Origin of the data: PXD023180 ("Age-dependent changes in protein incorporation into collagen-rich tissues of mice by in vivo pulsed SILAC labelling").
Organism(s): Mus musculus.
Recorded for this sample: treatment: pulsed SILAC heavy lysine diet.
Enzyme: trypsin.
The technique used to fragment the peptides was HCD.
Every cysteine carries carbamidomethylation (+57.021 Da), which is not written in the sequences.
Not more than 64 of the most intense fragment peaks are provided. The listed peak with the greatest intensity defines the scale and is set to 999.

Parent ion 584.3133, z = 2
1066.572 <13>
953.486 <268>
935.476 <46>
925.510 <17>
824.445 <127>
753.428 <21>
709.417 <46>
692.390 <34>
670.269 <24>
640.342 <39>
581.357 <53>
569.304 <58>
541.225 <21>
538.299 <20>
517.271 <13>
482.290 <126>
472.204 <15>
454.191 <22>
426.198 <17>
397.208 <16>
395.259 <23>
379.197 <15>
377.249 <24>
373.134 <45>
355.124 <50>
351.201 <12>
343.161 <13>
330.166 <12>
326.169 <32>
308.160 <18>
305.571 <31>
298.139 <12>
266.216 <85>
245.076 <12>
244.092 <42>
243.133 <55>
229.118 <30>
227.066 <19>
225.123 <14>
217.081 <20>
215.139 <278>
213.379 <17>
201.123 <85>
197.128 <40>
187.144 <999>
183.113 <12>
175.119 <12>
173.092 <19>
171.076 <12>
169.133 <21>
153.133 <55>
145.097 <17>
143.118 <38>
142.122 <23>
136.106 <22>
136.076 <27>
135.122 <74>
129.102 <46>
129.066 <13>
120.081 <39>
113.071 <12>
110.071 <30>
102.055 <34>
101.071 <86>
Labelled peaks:
101.071,immonium Q
102.055,immonium E
135.122,y1-H2O
136.106,y1-NH3
153.133,y1
187.144,a2
197.128,b2-H2O
215.139,b2
217.081,int. SE
225.123,int. LE-H2O
227.066,int. ED-H2O
243.133,int. LE
244.092,int. DQ
245.076,int. ED
266.216,y2
326.169,b3-H2O
330.166,int. SEL
343.161,int. DQV
355.124,int. EDQ-H2O
373.134,int. EDQ
377.249,y3-H2O
395.259,y3
472.204,int. EDQV
482.290,y4
581.357,y5
692.390,y6-NH3
709.417,y6
824.445,y7
935.476,y8-H2O
953.486,y8
1066.572,y9
Possible sequences:
* TLEDQVSELK(+6.02)	confident
PTMs: a heavy SILAC label on K10 | Calculated monoisotopic mass: 1166.6126 Da | Precursor mass error: -0.5 ppm | Bond coverage: 9 of 9 | Precursor neutral mass: 1166.612 Da